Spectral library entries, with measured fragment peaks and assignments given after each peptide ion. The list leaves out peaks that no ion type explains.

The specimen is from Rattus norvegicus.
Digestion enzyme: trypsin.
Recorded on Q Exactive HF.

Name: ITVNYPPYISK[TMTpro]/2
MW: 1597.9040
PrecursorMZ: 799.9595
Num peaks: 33
136.076 8 imm Y
173.128 2 internal TV-CO
187.144 3 a2
195.113 1 internal PP
197.128 4 b2-H2O
201.123 3 internal TV
214.119 5 internal VN
215.139 6 b2
233.128 4 internal YP-CO
250.119 6 internal NY-CO
261.123 6 internal YP
278.114 5 internal NY
296.197 6 b3-H2O
305.215 3 cleaved tag
315.167 8 internal TVN
358.176 5 internal YPP
374.206 2 internal PYI
377.182 2 internal VNY
428.250 4 b4
451.320 9 y1
471.260 4 internal PPYI
474.235 3 internal VNYP
478.230 3 internal TVNY
538.352 25 y2
558.292 2 internal PPYIS
563.319 1 a5
591.314 4 b5
651.436 16 y3
814.499 10 y4
911.552 35 y5
990.595 2 y6-H2O
1008.605 100 y6
1171.670 2 y7
Confidence: almost certain

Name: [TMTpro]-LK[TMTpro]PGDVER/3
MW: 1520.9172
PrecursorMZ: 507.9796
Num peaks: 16
112.087 3 imm R-NH3
158.092 4 y1-NH3
175.119 35 y1
287.135 3 y2-NH3
304.161 2 y2
305.215 9 cleaved tag
390.304 3 a1
403.230 45 y3
418.299 8 b1
655.304 4 y6-NH3
672.331 28 y6
674.411 6 b7++
850.600 13 b2
1104.634 8 y7
1119.701 32 b5
1521.923 100 precursor
Confidence: almost certain

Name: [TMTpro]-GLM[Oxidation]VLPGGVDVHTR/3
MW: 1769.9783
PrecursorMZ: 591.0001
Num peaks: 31
110.071 5 imm H
155.081 3 internal PG
175.119 4 y1
212.103 3 internal PGG
276.167 2 y2
305.214 2 cleaved tag
362.237 4 b1
396.199 2 y3-NH3
413.226 3 y3
426.199 3 internal PGGVD
447.325 2 a2
475.320 33 b2
512.294 15 y4
558.357 9 b3-CH4SO
610.294 1 y5-NH3
622.355 67 b3
627.321 6 y5
657.426 8 b4-CH4SO
693.430 9 a4
721.424 37 b4
726.389 2 y6
770.510 3 b5-CH4SO
783.411 7 y7
806.513 1 a5
823.405 1 y8-NH3
834.508 5 b5
840.432 21 y8
919.474 4 y9-H2O
920.459 6 y9-NH3
937.485 100 y9
1050.570 2 y10
Confidence: almost certain

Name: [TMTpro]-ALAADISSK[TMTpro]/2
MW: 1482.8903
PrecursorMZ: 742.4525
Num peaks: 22
305.215 10 cleaved tag
348.257 5 a1
376.252 22 b1
451.320 10 y1
461.341 2 a2
489.336 15 b2
538.352 8 y2
560.373 14 b3
625.384 17 y3
631.410 9 b4
738.468 17 y4
746.437 37 b5
831.526 2 a6
853.495 10 y5
859.522 13 b6
924.533 11 y6
946.554 8 b7
995.570 11 y7
1015.575 2 b8-H2O
1033.586 4 b8
1108.655 10 y8
1483.899 100 precursor
Confidence: almost certain

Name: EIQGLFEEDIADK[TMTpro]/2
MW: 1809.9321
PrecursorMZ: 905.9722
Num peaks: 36
120.081 35 imm F
171.113 6 internal GL
186.087 19 internal QG
215.139 28 a2
225.123 11 b2-H2O
242.150 9 internal IQ
243.134 7 b2
277.118 19 internal FE
299.171 26 internal IQG
300.153 8 internal DIA
305.215 16 cleaved tag
353.182 39 b3-H2O
371.192 8 b3
406.161 6 internal FEE
410.203 62 b4-H2O
411.187 5 b4-NH3
428.213 40 b4
447.224 6 internal GLFE
451.320 65 y1
513.303 11 a5
521.188 9 internal FEED
523.288 9 b5-H2O
541.298 9 b5
566.347 53 y2
637.384 100 y3
683.369 9 y9-H2O++
750.468 45 y4
775.905 6 y11-H2O++
865.495 47 y5
976.526 10 y6-H2O
994.538 44 y6
1105.569 13 y7-H2O
1123.581 47 y7
1270.649 62 y8
1383.734 6 y9
1440.755 19 y10
Confidence: almost certain